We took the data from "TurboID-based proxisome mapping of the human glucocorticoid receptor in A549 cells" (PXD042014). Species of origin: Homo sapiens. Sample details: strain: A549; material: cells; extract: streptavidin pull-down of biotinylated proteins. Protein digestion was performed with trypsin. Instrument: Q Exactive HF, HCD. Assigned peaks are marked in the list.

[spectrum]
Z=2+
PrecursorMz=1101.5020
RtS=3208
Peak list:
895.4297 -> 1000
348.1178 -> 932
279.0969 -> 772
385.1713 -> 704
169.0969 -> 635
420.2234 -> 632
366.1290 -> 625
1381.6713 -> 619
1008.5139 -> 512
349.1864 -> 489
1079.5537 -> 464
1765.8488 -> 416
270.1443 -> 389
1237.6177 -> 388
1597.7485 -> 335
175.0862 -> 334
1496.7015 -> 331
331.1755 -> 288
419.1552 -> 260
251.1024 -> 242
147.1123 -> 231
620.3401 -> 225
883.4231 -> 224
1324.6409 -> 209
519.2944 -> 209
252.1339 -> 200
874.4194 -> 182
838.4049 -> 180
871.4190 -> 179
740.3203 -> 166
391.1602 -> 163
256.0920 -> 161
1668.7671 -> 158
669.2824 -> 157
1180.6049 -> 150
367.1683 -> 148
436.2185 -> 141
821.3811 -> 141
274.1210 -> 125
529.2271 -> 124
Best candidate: unidentified
Neutral mass: 2200.989 Da